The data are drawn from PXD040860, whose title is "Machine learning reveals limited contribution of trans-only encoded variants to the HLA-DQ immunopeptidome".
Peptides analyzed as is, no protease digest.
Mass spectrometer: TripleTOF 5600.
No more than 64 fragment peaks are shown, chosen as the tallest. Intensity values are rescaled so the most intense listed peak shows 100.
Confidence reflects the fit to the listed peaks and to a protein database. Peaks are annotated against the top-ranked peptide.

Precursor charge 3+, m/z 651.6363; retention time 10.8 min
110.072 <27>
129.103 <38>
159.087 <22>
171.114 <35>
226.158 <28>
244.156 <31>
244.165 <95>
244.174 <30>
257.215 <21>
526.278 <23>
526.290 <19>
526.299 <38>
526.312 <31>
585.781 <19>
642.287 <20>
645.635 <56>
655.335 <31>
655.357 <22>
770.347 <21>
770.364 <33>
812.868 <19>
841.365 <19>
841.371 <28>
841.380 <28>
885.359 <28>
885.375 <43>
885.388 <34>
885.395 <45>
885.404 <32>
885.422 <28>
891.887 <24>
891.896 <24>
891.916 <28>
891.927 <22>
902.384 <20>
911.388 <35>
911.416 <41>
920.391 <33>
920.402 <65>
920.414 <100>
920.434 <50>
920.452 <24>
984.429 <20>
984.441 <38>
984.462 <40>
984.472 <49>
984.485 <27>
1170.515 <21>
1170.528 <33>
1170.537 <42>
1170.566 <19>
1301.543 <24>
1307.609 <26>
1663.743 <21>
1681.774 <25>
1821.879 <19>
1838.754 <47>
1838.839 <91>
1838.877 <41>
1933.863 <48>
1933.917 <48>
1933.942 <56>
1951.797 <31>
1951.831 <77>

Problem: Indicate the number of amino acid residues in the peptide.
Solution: 18 residues long.

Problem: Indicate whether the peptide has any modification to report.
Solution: No.

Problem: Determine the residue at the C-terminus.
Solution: Lysine (K).

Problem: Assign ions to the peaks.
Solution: 244.165 y2; 526.299 y5; 655.335 y6; 770.364 y7; 885.395 y8; 984.462 y9; 1170.537 y10; 585.781 y10^2; 1307.609 y11; 812.868 y14^2; 1681.774 y15; 841.380 y15^2; 891.896 y16^2; 920.414 y17^2; 171.114 b2; 129.103 y1-H2O; 226.158 y2-H2O; 1663.743 y15-H2O; 911.416 y17-H2O^2; 645.635 precursor-H2O^3; 110.072 imm H

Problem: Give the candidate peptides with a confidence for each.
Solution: IGTGTSEHWVDDEGPQPK
Conf.: firm, 99%
Runners-up: none found

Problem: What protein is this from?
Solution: Neurogenic locus notch homolog protein 2 (NOTCH2, Q04721), residues 1750 to 1767.